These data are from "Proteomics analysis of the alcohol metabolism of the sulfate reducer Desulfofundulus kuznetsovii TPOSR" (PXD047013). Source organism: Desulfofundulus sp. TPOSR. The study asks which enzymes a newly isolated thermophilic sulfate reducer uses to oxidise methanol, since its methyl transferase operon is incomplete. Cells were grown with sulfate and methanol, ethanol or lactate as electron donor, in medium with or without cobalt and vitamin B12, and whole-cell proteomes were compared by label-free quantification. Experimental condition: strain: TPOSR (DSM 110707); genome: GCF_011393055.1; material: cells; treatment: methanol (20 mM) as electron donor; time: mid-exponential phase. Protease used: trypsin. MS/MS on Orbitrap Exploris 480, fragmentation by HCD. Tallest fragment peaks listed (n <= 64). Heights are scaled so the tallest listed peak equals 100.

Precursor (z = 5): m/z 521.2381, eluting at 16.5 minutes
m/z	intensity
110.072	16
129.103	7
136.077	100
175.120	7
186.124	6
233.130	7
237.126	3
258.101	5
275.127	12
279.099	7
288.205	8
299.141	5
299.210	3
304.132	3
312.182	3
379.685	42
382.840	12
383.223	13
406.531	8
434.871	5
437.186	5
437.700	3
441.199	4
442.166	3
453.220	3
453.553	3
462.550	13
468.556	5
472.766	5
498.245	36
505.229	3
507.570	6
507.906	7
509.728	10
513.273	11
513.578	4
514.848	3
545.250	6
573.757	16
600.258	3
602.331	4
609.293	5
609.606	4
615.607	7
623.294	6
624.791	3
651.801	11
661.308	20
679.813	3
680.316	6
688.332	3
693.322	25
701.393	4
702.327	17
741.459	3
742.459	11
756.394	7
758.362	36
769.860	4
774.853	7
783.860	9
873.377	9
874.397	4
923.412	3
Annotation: {"110.072": "Imm-H", "136.077": "Imm-Y", "175.120": "y1", "275.127": "b2", "279.099": "internal YD", "312.182": "y2", "379.685": "y6++", "382.840": "b10+++", "434.871": "b12+++", "441.199": "b7++", "442.166": "internal YYD", "468.556": "b13+++", "498.245": "y4", "505.229": "y13+++", "509.728": "b8++", "545.250": "b9++", "573.757": "b10++", "600.258": "y9++", "615.607": "b16+++", "623.294": "b11++", "651.801": "b12++", "661.308": "y5", "693.322": "b13-H2O++", "702.327": "b13++", "758.362": "y6", "774.853": "b14-H2O++", "783.860": "b14++"}
Call: HHMFGRDHAGVGTYYDPYDAHR [confident, 99%]
Modified residues: none
Molecular formula: C115H156N36O33S
Calculated monoisotopic mass: 2601.1356 Da
Cleavages seen: 14 of 21
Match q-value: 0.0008
Neutral mass: 2601.154 Da
Order not fixed by the main ion series: M3-D7, Y15-D16, D19-A20